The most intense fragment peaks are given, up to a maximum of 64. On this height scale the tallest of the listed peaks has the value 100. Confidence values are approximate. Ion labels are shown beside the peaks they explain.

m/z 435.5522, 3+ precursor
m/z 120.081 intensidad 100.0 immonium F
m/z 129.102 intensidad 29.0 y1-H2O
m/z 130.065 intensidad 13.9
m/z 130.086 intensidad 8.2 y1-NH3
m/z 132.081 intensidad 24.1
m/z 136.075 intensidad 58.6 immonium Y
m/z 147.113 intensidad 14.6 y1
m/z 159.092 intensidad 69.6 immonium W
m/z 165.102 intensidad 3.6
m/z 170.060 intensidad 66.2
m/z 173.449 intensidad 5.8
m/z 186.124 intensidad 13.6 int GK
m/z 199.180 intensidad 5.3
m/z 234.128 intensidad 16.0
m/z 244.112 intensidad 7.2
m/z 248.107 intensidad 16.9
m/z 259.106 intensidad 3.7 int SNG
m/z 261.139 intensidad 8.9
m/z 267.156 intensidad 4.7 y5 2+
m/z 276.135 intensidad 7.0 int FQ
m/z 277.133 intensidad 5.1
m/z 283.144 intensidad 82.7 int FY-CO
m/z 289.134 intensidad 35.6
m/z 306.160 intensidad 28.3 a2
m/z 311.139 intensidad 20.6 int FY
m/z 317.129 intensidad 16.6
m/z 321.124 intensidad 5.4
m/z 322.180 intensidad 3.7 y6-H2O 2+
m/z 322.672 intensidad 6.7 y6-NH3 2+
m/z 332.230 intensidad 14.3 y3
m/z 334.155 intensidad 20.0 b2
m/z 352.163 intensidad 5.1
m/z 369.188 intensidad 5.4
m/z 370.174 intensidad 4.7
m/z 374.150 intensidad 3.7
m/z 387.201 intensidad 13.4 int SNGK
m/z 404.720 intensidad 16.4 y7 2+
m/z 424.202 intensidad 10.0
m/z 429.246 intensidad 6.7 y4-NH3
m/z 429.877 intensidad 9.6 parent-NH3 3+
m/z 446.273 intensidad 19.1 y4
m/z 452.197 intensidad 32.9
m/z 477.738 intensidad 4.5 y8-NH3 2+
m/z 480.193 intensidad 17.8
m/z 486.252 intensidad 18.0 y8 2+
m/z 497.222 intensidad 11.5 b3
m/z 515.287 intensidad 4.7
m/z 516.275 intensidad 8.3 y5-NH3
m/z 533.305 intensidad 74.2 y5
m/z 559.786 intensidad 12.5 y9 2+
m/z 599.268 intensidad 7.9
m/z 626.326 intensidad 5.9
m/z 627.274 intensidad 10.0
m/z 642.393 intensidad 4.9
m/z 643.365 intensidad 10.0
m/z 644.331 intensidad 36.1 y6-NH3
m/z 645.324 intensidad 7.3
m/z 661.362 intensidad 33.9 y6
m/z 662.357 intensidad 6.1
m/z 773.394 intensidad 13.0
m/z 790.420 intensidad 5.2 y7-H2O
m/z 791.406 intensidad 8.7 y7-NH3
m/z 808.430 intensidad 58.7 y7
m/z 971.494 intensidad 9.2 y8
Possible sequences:
1. WFYFQSNGKK	very strong
Modifications: none
Formula: C64H85N15O15
Monoisotopic mass: 1303.6350 Da
Mass error: -0.1 ppm
Share of listed intensity explained: 69%

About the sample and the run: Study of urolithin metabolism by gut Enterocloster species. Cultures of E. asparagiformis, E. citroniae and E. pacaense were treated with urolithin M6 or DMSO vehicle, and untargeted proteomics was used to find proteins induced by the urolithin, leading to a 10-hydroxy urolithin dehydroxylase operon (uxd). Experimental condition: material: cell lysate; treatment: vehicle (DMSO); time: 4 h. Proteins were subjected to digestion with trypsin. Which instrument? Orbitrap Fusion.